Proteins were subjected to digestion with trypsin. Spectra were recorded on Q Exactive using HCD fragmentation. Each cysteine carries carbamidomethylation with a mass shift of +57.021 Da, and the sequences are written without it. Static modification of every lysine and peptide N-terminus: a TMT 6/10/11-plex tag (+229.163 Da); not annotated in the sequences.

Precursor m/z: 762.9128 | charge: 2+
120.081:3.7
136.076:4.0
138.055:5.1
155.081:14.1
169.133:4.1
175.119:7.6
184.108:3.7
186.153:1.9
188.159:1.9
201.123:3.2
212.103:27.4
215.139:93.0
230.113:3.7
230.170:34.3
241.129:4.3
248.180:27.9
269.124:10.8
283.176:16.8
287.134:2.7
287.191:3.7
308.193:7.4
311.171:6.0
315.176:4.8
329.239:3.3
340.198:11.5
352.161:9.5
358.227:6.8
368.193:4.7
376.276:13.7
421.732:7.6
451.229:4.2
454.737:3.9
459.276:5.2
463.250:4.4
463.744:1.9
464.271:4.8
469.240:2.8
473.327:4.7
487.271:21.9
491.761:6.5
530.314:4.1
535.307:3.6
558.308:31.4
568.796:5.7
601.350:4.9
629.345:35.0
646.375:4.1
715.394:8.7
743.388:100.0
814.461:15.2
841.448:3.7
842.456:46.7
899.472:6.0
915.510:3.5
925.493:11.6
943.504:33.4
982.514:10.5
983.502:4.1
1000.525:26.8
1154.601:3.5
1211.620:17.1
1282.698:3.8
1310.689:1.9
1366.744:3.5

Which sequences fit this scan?
GAEAANVTGPGGVPV [99%]

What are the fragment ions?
[(215.139, "y2"), (287.191, "b1"), (358.227, "b2"), (487.271, "b3"), (558.308, "b4"), (629.345, "b5"), (743.388, "b6"), (842.456, "b7"), (943.504, "b8"), (1000.525, "b9"), (1154.601, "b11"), (1211.620, "b12"), (1310.689, "b13"), (925.493, "b8-H2O"), (982.514, "b9-H2O"), (983.502, "b9-NH3"), (459.276, "a3"), (530.314, "a4"), (601.350, "a5"), (715.394, "a6"), (814.461, "a7"), (915.510, "a8"), (1282.698, "a13"), (155.081, "int. GP"), (201.123, "int. VT"), (212.103, "int. GPG"), (269.124, "int. GPGG"), (311.171, "int. PGGV"), (230.170, "tag ion")]

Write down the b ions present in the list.
b1, b2, b3, b4, b5, b6, b7, b8, b9, b11, b12 and b13.

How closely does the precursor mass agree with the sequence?
By calculation the m/z is 762.9146, which means an error of -2.4 ppm.

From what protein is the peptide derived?
Y-box-binding protein 1 (YBX1, P67809), residues 119 to 133.

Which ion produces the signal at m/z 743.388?
Assignment for m/z 743.388: b6, i.e. the first 6 residues (GAEAAN), charge 1+.